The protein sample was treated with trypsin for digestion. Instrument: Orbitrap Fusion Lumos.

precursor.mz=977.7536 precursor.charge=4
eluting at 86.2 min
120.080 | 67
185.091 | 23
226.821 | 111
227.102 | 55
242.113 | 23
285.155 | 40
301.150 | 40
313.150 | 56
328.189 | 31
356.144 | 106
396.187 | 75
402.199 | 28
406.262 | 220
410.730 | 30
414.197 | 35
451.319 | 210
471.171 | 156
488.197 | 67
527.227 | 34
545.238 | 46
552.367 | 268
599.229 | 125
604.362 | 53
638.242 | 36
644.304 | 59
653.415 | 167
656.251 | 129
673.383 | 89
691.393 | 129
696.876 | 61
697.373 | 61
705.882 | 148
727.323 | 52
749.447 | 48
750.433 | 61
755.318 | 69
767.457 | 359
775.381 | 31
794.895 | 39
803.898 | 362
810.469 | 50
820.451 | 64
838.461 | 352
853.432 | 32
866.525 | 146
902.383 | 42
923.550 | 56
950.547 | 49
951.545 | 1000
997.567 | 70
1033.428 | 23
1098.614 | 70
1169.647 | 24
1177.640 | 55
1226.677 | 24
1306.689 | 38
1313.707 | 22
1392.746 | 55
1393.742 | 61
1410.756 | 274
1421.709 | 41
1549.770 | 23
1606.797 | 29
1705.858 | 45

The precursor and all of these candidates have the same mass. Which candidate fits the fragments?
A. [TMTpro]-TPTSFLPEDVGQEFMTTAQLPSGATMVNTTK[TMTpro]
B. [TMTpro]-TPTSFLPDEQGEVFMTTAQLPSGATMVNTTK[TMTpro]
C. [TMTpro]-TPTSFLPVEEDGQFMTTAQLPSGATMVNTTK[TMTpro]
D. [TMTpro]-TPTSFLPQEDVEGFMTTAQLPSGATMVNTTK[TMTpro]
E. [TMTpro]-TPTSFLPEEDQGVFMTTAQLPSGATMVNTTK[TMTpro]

Answer: E, [TMTpro]-TPTSFLPEEDQGVFMTTAQLPSGATMVNTTK[TMTpro]. Series b and y, matched ions: 19 for A, 19 for B, 18 for C, 18 for D and 23 for E.

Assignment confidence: very high
Interpreted peaks:
| m/z | ion |
|---|---|
| 451.319 | y1 |
| 552.367 | y2 |
| 653.415 | y3 |
| 767.457 | y4 |
| 866.525 | y5 |
| 997.567 | y6 |
| 1098.614 | y7 |
| 1169.647 | y8 |
| 1226.677 | y9 |
| 1313.707 | y10 |
| 1410.756 | y11 |
| 705.882 | y11^2 |
| 406.262 | b1 |
| 604.362 | b3 |
| 691.393 | b4 |
| 838.461 | b5 |
| 951.545 | b6 |
| 1177.640 | b8 |
| 1306.689 | b9 |
| 1421.709 | b10 |
| 1549.770 | b11 |
| 1606.797 | b12 |
| 1705.858 | b13 |
| 749.447 | y4-18 |
| 750.433 | y4-17 |
| 1392.746 | y11-18 |
| 1393.742 | y11-17 |
| 696.876 | y11-18^2 |
| 697.373 | y11-17^2 |
| 673.383 | b4-18 |
| 820.451 | b5-18 |
| 810.469 | a5 |
| 923.550 | a6 |
| 185.091 | int PS |
| 227.102 | int PE |
| 242.113 | int PSG |
| 285.155 | int QGV |
| 301.150 | int TAQ |
| 313.150 | int PSGA |
| 356.144 | int PEE |
| 402.199 | int TTAQ |
| 414.197 | int PSGAT |
| 471.171 | int PEED |
| 545.238 | int PSGATM |
| 599.229 | int PEEDQ |
| 656.251 | int PEEDQG |
| 120.080 | immonium F |